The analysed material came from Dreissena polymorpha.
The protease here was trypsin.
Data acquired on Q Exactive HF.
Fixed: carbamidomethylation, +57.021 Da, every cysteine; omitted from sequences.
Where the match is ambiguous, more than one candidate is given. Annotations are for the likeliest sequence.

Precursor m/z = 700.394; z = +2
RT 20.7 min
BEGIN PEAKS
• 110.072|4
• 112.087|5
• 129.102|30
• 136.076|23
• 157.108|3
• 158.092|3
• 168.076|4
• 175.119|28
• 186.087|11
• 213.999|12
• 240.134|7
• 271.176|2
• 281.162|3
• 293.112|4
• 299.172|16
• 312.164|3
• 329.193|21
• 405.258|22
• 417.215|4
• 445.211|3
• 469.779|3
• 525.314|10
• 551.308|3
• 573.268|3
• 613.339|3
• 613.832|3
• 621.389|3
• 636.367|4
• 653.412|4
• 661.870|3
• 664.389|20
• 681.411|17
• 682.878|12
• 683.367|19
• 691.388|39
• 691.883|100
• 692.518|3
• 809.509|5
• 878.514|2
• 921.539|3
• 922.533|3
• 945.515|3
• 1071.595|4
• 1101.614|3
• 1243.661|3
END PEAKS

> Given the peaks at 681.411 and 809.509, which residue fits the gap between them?
Gap of 128.098 observed, consistent with residue mass 128.095 for lysine (K).

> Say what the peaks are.
- 112.087: immonium R-NH3
- 136.076: immonium Y
- 157.108: y1-H2O+
- 158.092: a2+
- 168.076: b2-H2O+
- 175.119: y1+
- 186.087: b2+
- 271.176: a3+
- 281.162: b3-H2O+
- 293.112: YE internal
- 299.172: b3+
- 312.164: y3-NH3+
- 329.193: y3+
- 405.258: y7++
- 445.211: b4-NH3+
- 469.779: y8++
- 551.308: y9++
- 573.268: b5-H2O+
- 613.339: b11++
- 636.367: y11++
- 664.389: y6-NH3+
- 681.411: y6+
- 691.388: p-H2O++
- 691.883: p-NH3++
- 809.509: y7+
- 1071.595: b9+
- 1101.614: y9+

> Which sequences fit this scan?
QGLYEKPVRPGR (confidence 99%)

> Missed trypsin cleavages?
None present.